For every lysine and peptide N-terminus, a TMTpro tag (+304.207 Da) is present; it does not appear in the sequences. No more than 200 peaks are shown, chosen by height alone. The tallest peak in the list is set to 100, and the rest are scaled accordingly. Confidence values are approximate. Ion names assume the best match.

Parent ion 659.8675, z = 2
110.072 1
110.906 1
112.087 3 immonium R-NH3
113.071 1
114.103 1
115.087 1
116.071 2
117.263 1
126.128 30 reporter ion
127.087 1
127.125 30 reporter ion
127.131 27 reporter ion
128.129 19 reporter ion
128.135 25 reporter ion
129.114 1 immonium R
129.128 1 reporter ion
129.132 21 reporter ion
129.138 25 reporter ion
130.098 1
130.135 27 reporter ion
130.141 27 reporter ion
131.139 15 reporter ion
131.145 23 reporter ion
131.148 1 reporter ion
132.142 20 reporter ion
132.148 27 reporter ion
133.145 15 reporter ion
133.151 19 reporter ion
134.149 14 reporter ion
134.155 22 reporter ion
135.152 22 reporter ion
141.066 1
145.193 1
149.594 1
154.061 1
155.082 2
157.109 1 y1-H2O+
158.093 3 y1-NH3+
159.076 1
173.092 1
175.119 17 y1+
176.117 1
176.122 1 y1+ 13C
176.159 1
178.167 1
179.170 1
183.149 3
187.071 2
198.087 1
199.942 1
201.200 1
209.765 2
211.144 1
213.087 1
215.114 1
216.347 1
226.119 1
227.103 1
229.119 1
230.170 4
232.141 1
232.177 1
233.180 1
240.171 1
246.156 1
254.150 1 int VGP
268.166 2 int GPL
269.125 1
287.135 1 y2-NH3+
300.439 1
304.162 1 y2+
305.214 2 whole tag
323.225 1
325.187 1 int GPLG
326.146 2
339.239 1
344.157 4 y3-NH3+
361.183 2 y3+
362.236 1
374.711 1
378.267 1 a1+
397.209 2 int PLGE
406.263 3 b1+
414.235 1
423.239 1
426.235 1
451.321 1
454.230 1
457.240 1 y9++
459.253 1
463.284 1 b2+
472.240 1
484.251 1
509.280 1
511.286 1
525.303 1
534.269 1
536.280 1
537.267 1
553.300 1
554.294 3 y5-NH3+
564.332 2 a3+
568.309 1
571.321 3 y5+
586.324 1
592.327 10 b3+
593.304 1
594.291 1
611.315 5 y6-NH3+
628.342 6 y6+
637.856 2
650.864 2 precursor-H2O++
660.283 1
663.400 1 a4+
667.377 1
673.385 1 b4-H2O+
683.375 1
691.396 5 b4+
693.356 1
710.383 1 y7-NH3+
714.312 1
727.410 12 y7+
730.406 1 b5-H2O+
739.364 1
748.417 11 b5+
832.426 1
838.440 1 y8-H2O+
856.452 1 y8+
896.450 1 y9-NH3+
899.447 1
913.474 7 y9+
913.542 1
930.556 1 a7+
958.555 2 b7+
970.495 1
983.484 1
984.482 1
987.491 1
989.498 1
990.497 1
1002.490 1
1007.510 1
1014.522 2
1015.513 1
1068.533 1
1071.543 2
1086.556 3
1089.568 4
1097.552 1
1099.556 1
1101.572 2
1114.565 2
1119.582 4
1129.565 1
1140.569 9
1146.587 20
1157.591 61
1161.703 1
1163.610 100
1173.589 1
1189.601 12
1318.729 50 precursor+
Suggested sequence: TGEVGPLGER
Confidence: near certain, 99%
Error: -0.7 ppm; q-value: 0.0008; Protein match: Collagen alpha-3(V) chain (COL5A3, P25940); Taxon: Homo sapiens; Measured neutral mass: 1317.720 Da

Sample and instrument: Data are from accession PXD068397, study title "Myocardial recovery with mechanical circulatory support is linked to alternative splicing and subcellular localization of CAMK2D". The sample under study is from Homo sapiens. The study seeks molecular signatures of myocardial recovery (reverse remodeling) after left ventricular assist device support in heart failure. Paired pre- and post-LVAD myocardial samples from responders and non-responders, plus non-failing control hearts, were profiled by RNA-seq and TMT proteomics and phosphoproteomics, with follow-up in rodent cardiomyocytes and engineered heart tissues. The digesting enzyme was trypsin. The instrument used was Q Exactive HF-X. Charge deconvolution was applied to those fragments whose charge was readable.